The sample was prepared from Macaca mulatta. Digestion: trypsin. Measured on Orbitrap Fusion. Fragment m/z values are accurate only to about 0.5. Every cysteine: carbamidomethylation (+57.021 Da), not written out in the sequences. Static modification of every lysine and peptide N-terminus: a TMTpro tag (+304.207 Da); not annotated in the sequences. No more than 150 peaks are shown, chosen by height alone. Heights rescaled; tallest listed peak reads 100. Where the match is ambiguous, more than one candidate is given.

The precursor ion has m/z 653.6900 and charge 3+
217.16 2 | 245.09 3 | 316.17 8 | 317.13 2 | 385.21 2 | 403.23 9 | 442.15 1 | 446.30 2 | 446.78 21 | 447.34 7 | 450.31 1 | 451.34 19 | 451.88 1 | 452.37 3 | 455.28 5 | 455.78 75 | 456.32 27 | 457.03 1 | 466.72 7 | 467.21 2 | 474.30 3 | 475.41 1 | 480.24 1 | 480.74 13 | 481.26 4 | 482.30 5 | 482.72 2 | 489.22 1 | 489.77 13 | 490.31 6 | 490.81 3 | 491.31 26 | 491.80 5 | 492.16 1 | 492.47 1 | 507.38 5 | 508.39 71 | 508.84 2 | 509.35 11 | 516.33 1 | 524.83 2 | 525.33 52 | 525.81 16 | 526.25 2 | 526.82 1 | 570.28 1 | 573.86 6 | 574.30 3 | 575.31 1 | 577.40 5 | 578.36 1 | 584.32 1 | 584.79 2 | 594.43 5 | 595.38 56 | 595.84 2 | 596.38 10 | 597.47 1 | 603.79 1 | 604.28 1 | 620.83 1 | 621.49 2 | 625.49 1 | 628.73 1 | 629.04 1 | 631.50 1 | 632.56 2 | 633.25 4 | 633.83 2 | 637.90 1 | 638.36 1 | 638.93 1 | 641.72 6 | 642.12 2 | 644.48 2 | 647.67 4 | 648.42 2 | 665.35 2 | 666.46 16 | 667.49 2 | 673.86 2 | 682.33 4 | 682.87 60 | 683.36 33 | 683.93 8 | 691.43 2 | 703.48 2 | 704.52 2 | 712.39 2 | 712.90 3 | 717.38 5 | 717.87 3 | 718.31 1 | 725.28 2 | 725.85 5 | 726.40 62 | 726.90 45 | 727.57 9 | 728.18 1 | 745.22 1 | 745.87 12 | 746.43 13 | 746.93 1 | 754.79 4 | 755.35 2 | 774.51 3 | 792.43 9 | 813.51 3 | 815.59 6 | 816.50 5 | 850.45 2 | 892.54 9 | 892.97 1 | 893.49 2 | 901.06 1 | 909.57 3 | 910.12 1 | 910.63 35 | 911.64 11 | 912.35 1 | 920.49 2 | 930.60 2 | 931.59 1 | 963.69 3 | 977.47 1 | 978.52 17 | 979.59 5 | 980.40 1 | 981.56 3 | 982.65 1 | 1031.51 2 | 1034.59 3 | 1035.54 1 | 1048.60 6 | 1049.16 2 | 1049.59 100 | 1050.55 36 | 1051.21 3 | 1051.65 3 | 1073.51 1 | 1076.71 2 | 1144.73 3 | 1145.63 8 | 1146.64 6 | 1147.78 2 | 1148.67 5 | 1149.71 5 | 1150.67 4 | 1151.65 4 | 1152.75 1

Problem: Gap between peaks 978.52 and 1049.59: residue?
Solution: Spacing 71.07 -> alanine (A), residue mass 71.04.

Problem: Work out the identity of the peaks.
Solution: y6-18^2 at 446.78, b2 at 447.34, y1 at 451.34, y6^2 at 455.78, b6-18^2 at 480.74, b6^2 at 489.77, y7^2 or y2-17 at 491.31, y2 at 508.39, b7^2 at 525.33, b8^2 at 573.86, y3-18 at 577.40, y3-18+i at 578.36, y3 at 595.38, y4 at 666.46, y4+i at 667.49, b10^2 at 682.87, b11^2 at 726.40, b12-18^2 at 745.87, b5 or y12^2 at 792.43, y5 at 813.51, y6-18 at 892.54, y6 at 910.63, y6+i at 911.64, b6 at 978.52, b6+i at 979.59, y7 at 981.56, y7+i at 982.65, b7 at 1049.59, b7+i at 1050.55, y8-18 at 1149.71

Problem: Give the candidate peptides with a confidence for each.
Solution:
- AADETWAPFASGK: almost certain